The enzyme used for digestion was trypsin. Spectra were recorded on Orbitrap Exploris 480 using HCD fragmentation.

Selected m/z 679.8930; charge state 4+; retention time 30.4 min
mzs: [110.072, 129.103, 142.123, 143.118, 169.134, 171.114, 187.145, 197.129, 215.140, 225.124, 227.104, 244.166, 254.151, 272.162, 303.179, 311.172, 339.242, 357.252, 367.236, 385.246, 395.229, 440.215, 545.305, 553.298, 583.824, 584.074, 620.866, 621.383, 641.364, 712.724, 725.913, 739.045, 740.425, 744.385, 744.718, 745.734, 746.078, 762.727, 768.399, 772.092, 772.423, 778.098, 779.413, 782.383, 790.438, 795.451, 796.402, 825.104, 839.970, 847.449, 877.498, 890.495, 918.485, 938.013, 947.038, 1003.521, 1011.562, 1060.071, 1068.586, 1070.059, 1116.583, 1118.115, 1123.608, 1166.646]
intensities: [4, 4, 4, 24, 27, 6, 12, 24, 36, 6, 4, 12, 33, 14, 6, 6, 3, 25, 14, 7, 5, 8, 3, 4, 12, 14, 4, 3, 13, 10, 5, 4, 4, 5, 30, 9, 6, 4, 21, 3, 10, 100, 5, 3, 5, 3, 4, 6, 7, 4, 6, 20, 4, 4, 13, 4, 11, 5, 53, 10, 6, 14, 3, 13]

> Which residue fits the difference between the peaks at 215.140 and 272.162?
They sit 57.022 apart, and that matches glycine (G) (residue mass 57.021).

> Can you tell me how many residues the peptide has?
Length: 23 residues.

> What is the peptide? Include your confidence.
1) LTGIPVNELTVEEREKLLHLEQR, probability 0.90

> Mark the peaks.
110.072 immonium H, 143.118 internal GI-CO, 171.114 internal GI, 187.145 a2, 197.129 b2-H2O, 215.140 b2, 244.166 a3, 254.151 b3-H2O, 272.162 b3, 303.179 y2, 311.172 internal PVN, 357.252 a4, 367.236 b4-H2O, 385.246 b4, 440.215 internal PVNE, 545.305 y4, 553.298 internal PVNEL, 641.364 b17^3+, 712.724 y17^3+, 725.913 y11^2+, 778.098 y19^3+, 790.438 y12^2+, 795.451 y6, 839.970 y13^2+, 890.495 y14^2+, 947.038 y15^2+, 1011.562 y16^2+, 1060.071 y17-NH3^2+, 1068.586 y17^2+, 1118.115 y18^2+, 1166.646 y19^2+

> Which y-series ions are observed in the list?
y2, y4, y6, y11, y12, y13, y14, y15, y16, y17, y18 and y19.